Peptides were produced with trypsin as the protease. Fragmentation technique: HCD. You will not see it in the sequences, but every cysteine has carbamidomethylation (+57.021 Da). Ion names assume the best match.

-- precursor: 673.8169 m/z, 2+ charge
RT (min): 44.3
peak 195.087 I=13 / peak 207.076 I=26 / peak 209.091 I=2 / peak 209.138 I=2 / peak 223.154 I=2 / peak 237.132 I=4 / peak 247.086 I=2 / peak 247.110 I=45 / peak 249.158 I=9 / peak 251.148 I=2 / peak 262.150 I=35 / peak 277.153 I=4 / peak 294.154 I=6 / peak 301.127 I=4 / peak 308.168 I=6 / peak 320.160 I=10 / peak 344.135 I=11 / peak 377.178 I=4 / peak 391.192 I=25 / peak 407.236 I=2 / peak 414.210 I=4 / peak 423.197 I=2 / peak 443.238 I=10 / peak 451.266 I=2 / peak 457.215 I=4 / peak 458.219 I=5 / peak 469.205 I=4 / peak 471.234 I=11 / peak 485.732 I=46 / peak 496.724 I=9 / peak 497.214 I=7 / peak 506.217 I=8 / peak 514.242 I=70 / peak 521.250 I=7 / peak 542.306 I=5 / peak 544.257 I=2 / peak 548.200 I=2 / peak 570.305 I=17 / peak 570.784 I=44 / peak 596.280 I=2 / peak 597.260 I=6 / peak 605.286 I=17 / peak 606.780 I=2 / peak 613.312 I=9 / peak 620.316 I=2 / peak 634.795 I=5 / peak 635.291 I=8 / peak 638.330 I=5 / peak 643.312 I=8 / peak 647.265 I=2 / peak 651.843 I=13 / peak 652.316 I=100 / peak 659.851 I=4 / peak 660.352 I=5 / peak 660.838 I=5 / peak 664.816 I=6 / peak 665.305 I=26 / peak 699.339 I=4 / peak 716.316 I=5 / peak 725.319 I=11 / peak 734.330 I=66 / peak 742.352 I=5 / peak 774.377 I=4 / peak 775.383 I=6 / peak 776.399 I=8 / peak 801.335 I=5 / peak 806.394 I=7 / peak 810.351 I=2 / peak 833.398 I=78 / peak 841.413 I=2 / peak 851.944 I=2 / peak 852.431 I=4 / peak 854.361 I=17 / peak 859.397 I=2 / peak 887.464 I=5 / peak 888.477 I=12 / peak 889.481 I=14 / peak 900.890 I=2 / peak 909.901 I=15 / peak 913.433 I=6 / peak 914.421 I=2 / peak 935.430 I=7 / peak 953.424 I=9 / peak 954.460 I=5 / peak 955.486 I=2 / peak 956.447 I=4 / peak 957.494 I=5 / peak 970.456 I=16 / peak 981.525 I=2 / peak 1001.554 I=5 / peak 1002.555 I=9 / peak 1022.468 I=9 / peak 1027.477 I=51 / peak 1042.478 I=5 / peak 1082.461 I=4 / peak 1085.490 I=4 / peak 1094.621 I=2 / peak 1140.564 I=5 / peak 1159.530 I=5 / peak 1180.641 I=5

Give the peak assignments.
{"262.150": "y2", "391.192": "y3", "506.217": "y4", "605.286": "y5", "734.330": "y6", "833.398": "y7", "970.456": "y8", "485.732": "y8++", "1027.477": "y9", "1140.564": "y10", "570.784": "y10++", "207.076": "b1", "320.160": "b2", "377.178": "b3", "514.242": "b4", "613.312": "b5", "742.352": "b6", "841.413": "b7", "956.447": "b8", "1085.490": "b9", "716.316": "y6-H2O", "953.424": "y8-NH3", "664.816": "parent-H2O++", "665.305": "parent-NH3++", "195.087": "int GH", "209.138": "int HV-CO", "237.132": "int HV", "294.154": "int GHV", "308.168": "int LGH", "407.236": "int LGHV", "423.197": "int GHVE"}

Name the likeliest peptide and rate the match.
  (carb)-YLGHVEVDESR (99%)

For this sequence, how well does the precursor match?
The theoretical value, m/z 673.8204, yields a relative error of -5.2 ppm.

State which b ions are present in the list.
b1, b2, b3, b4, b5, b6, b7, b8 and b9.